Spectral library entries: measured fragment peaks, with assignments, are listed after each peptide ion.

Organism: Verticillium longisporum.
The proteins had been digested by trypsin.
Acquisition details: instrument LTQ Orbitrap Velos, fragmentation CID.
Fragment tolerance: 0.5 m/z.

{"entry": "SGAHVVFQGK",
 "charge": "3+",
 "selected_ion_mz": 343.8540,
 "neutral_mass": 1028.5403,
 "peakList": [[117.0, 3], [120.0, 1], [129.2, 2], [145.2, 6, "b2"], [199.2, 3], [204.2, 3, "y2"], [209.1, 2], [212.8, 1], [226.7, 3, "b5^2"], [240.1, 4], [253.1, 7], [253.8, 3], [262.2, 28], [262.9, 4], [267.3, 14, "b6-H2O^2"], [268.3, 1], [276.2, 8, "b6^2"], [289.8, 2], [314.2, 2], [315.1, 3], [325.2, 6, "a4"], [326.2, 3], [326.9, 1], [327.8, 2], [332.3, 10, "y3"], [333.4, 1], [334.9, 4], [335.8, 5], [338.1, 2], [353.3, 7, "b4"], [405.1, 2], [405.9, 1], [407.6, 4], [414.4, 2], [425.8, 1], [434.2, 2], [443.3, 58, "y8^2"], [444.0, 24], [452.3, 3, "b5"], [459.4, 2], [472.0, 100, "y9^2"], [479.4, 33, "y4"], [480.4, 9, "y4 13C"], [533.4, 2], [551.4, 4, "b6"], [578.3, 9, "y5"], [579.4, 3, "y5 13C"], [677.4, 2]]}
Certainty: very strong, 99%

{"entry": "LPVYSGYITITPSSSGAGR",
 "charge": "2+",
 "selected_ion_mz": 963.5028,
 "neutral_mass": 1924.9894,
 "peakList": [[360.3, 3, "y4"], [447.3, 1], [534.6, 2], [584.1, 1], [616.9, 2], [621.6, 2], [667.4, 4], [718.3, 62, "y8"], [719.3, 10, "y8 13C"], [730.4, 2], [748.2, 2], [752.3, 3], [762.4, 4, "b7-H2O"], [775.5, 3], [780.4, 13, "b7"], [781.4, 3, "b7 13C"], [801.4, 2, "y9-H2O"], [819.4, 100, "y9"], [820.5, 24, "y9 13C"], [863.3, 5], [865.7, 3], [875.3, 3], [892.9, 4], [893.5, 13, "b8"], [894.4, 5, "b8 13C"], [907.3, 3], [911.3, 1], [932.5, 18, "y10"], [933.5, 7, "y10 13C"], [945.7, 9], [949.6, 2], [951.8, 3], [954.4, 2], [976.4, 10, "b9-H2O"], [977.5, 4, "b9-H2O 13C"], [994.4, 7, "b9"], [995.6, 2, "b9 13C"], [1015.5, 1, "y11-H2O"], [1033.6, 45, "y11"], [1034.6, 13, "y11 13C"], [1059.3, 2], [1077.6, 4], [1089.5, 18, "b10-H2O"], [1090.6, 6], [1095.4, 2], [1107.4, 19], [1108.4, 9], [1146.6, 21, "y12"], [1147.7, 7, "y12 13C"], [1172.3, 8], [1173.3, 2], [1190.4, 10], [1191.4, 3], [1208.4, 4], [1209.4, 3], [1266.2, 1], [1309.6, 5, "y13"], [1310.7, 2, "y13 13C"], [1366.7, 8, "y14"], [1367.9, 5, "y14 13C"], [1371.8, 2], [1453.7, 8, "y15"], [1454.7, 5, "y15 13C"], [1617.2, 2]]}
Certainty: very strong, 99%

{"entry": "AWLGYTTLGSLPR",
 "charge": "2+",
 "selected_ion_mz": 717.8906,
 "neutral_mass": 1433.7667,
 "peakList": [[255.6, 11], [272.2, 19, "y2"], [283.3, 18], [298.5, 9], [311.0, 16], [436.3, 9], [464.2, 16], [472.3, 16, "y4"], [529.4, 24, "y5"], [571.4, 11], [589.4, 10], [600.0, 18], [603.4, 16], [612.1, 59], [617.4, 21], [618.5, 16], [639.5, 12], [642.6, 23, "y6"], [646.4, 12], [663.2, 18], [668.0, 9], [672.7, 19], [676.5, 15], [678.8, 9], [679.5, 10], [682.4, 10], [684.3, 9], [685.7, 14], [693.8, 23], [696.3, 12], [697.5, 11], [699.5, 25], [700.4, 9], [705.3, 26], [706.0, 11], [708.3, 36], [709.1, 23], [726.7, 12], [743.0, 19], [766.3, 9], [774.6, 17], [775.6, 9], [779.0, 12], [804.1, 11], [822.0, 11], [836.3, 10], [844.8, 19, "y8"], [854.5, 16], [856.5, 23], [906.6, 15, "b8"], [911.6, 29], [920.3, 100], [921.2, 30], [930.3, 11], [931.5, 20], [963.6, 14, "b9"], [969.6, 14], [970.6, 27], [994.1, 9], [1064.8, 32, "y10"], [1086.5, 10], [1145.4, 16], [1163.7, 8, "b11"], [1177.7, 18, "y11"]]}
Certainty: very strong, 99%

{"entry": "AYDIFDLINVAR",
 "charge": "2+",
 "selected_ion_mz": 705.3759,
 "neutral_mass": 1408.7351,
 "peakList": [[246.2, 12, "y2"], [345.5, 6, "y3"], [347.3, 6], [357.7, 8], [404.2, 5], [434.8, 5], [459.4, 43, "y4"], [460.2, 8], [471.4, 6], [476.2, 8], [480.1, 9], [484.2, 7], [489.2, 6], [513.3, 7], [542.2, 5], [572.5, 18, "y5"], [574.2, 9], [582.3, 10], [584.8, 24], [587.9, 7], [592.3, 13], [604.1, 6], [614.6, 13], [616.3, 7], [627.5, 9], [633.0, 9], [641.6, 14], [669.4, 7], [670.5, 10], [673.8, 9], [676.3, 6], [680.4, 7], [684.6, 28], [685.7, 7], [687.3, 100], [688.3, 23], [689.8, 23], [693.4, 21], [695.8, 16], [717.6, 11], [725.2, 8], [774.4, 13], [781.0, 7], [788.5, 7], [790.9, 9], [800.8, 12], [804.5, 6], [811.7, 9], [815.7, 13], [818.7, 6], [836.4, 9], [838.7, 19], [851.9, 7], [882.8, 5], [884.2, 13], [923.2, 6], [933.5, 6], [947.7, 15, "y8"], [950.8, 22], [985.1, 5], [1065.3, 7], [1106.4, 6], [1164.5, 9], [1218.1, 6]]}
Certainty: very strong, 99%

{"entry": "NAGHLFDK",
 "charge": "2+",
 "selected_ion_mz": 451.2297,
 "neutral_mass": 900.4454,
 "peakList": [[141.2, 3], [147.0, 3, "y1"], [158.0, 3], [186.1, 3, "b2"], [226.4, 5], [262.3, 8, "y2"], [265.7, 2], [321.5, 2], [334.5, 2], [336.3, 4], [340.5, 2], [358.7, 9, "y6^2"], [371.4, 2], [380.2, 2, "b4"], [382.7, 2], [387.0, 3], [388.0, 3], [394.5, 18, "y7^2"], [399.5, 7], [402.9, 3], [405.3, 4], [409.3, 3, "y3"], [412.4, 6], [415.1, 5], [417.0, 3], [423.0, 4], [424.1, 4], [425.4, 9], [428.0, 3], [428.9, 4], [432.3, 10], [433.5, 27], [434.4, 18], [436.6, 3], [438.7, 3], [441.4, 31], [442.7, 100], [443.4, 12], [493.4, 10, "b5"], [500.7, 9], [522.2, 9, "y4"], [549.6, 2], [561.6, 3], [569.8, 6], [581.9, 6], [623.6, 2], [639.9, 4], [640.6, 2], [641.3, 2, "y5-H2O"], [643.4, 2], [659.3, 9, "y5"], [671.5, 2], [680.1, 3], [686.2, 2], [698.4, 3, "y6-H2O"], [716.5, 29, "y6"], [717.5, 3, "y6 13C"], [743.4, 3], [755.3, 13, "b7"], [756.4, 3, "b7 13C"], [797.6, 5], [800.8, 4], [801.5, 3], [878.1, 4]]}
Certainty: very strong, 99%